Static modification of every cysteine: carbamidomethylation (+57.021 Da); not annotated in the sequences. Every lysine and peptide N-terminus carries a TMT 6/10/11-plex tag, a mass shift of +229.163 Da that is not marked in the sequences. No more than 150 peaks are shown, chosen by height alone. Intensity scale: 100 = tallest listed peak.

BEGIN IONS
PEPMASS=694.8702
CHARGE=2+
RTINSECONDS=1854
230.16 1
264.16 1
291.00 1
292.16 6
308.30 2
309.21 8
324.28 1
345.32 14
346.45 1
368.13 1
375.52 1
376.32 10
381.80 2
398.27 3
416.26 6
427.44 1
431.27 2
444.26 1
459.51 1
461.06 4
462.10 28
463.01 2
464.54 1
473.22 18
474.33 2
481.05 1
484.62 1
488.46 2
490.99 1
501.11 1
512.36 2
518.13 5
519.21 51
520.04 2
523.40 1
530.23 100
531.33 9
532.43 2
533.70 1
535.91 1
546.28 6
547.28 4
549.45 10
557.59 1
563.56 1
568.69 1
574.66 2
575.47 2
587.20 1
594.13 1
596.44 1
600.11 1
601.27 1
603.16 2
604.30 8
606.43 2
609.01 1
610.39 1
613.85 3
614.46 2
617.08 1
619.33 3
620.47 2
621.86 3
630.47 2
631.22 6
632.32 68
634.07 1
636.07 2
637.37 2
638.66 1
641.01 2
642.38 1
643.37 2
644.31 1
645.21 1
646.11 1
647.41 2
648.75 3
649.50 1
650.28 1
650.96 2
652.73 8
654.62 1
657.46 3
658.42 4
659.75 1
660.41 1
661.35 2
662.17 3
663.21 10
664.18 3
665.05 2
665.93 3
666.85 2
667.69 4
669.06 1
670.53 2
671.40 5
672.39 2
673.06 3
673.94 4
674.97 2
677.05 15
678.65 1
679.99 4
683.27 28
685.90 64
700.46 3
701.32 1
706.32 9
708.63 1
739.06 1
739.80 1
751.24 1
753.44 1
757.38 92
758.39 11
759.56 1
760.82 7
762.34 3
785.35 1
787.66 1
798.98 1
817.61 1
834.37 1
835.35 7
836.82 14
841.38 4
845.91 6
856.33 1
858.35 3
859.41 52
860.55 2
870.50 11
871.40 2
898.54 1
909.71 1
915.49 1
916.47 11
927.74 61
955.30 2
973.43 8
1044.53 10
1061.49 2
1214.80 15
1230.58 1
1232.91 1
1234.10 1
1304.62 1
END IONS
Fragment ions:
mz,ion
345.32,y3 +VAR
416.26,y4 +A
758.39,y7 +DIN
859.41,y8 +T
916.47,y9 +G
473.22,b3 +GAD
631.22,b5 +GT
973.43,b8 +DIN
1044.53,b9 +A
398.27,y4-18
530.23,b4 or y5
685.90,p-18^2
474.33,b3+i
759.56,y7+i
860.55,y8+i
Proposed peptide: GADGTDINAVAR
ID confidence: 0.98
Also possible: none
Calculated mass: 1387.7258 Da
Precursor error: +0.0 ppm
Protein: Echinoderm microtubule-associated protein-like 2 (EML2, O95834)
Neutral mass: 1387.726 Da

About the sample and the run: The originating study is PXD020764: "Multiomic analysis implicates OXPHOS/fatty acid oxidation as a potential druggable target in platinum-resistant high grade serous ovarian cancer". This one is from Homo sapiens. Sample details: material: cells; health: high grade serous ovarian cancer; extract: acetyl-lysine peptide enrichment (acetylome); multiplexed conditions: cell line pairs (platinum-sensitive and resistant), carboplatin 8 h, 24 h or vehicle, plus bridge channel. The digest was prepared with trypsin. Mass spectrometer Orbitrap Fusion, fragmentation CID. Fragments were measured at unit resolution, so match them within 0.5 m/z.